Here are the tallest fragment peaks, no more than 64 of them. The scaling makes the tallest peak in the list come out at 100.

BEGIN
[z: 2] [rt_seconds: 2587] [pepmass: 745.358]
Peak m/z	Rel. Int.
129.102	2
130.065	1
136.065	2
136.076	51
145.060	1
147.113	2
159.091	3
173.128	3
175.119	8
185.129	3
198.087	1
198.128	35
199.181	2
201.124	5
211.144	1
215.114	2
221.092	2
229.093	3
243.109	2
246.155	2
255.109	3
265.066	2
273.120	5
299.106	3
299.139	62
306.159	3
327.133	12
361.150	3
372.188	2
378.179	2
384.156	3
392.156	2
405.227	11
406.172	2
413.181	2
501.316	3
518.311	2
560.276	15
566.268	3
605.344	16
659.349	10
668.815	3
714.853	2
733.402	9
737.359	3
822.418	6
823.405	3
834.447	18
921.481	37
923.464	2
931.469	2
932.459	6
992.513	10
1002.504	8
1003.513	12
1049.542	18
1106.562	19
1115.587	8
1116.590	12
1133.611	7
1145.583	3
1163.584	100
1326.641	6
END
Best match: YYGGGASTQSIVMR
Reliability: 99%
Also possible: none
PTMs: none; Elemental formula: C64H100N18O21S; Calculated monoisotopic mass: 1488.7031 Da; Matched intensity: 68%; Backbone bonds with an ion: 13 of 13; Order not shown by the fragments: none
Ions assigned: y1+ = 175.119 | y2+ = 306.159 | y3+ = 405.227 | y4+ = 518.311 | y5+ = 605.344 | y6+ = 733.402 | y7+ = 834.447 | y8+ = 921.481 | y9+ = 992.513 | y10+ = 1049.542 | y11+ = 1106.562 | y12+ = 1163.584 | y13+ = 1326.641 | b2+ = 327.133 | b3+ = 384.156 | a2+ = 299.139 | internal SI-CO = 173.128 | internal SI = 201.124 | internal YG = 221.092 | internal GGGA = 243.109 | internal GGAS = 273.120 | imm(Y) = 136.076

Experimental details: The digest was prepared with trypsin. Spectra were recorded on Q Exactive using HCD fragmentation.